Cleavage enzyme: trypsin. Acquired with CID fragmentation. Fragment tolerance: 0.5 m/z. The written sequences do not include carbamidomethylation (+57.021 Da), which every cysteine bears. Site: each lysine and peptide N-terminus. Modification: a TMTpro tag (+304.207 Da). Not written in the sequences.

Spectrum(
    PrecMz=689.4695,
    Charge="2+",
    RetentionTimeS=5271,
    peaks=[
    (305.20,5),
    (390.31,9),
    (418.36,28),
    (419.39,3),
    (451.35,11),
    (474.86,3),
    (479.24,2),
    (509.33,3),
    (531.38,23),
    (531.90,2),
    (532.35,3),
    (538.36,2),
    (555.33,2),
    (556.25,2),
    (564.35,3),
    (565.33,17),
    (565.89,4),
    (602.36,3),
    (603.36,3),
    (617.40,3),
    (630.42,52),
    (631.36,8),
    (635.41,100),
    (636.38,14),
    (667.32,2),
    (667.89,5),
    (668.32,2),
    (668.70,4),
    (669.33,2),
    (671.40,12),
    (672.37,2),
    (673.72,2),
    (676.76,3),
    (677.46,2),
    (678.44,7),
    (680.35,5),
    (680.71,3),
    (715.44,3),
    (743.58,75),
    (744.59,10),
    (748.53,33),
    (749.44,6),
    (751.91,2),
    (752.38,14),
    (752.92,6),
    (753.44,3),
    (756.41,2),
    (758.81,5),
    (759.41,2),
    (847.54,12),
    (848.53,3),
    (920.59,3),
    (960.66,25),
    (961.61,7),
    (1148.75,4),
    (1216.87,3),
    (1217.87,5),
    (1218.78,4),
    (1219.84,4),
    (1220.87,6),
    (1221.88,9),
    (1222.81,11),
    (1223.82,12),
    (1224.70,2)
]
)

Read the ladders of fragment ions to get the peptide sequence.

The precursor ion (m/z 689.4695, charge 2+) has a neutral mass of 1376.924 Da.

y ions: C-terminus first, starting mass water plus a proton (19.018):
y1 451.35: +432.33 = K(+304.21)
y2 538.36: +87.01 = S
y3 635.41: +97.05 = P
y4 748.53: +113.12 = L/I
y5 847.54: +99.01 = V
y6 960.66: +113.12 = L/I
Gap between the last y ion and the whole peptide (MH+): 417.27 = L/I with the terminal +304.21

The b series is read from the N-terminus and starts from a proton (1.007):
b1 418.36: +417.35 = L/I with the terminal +304.21
b2 531.38: +113.02 = L/I
b3 630.42: +99.04 = V
b4 743.58: +113.16 = L/I
Subtracting water and the last b ion from MH+: 616.34 = an open gap

Result: ILVIPSK, 1376.925 Da (calculated). The steps do not tell L from I, so the letters chosen there are not shown by the ladders.

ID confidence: 99%
Assigned peaks: {"635.41": "y3", "743.58": "b4", "630.42": "b3", "748.53": "y4", "418.36": "b1", "960.66": "y6", "531.38": "b2", "636.38": "y3 isotope", "847.54": "y5", "451.35": "y1", "744.59": "b4 isotope", "390.31": "a1", "631.36": "b3 isotope", "961.61": "y6 isotope", "749.44": "y4 isotope", "419.39": "b1 isotope", "617.40": "y3-H2O", "848.53": "y5 isotope", "538.36": "y2"}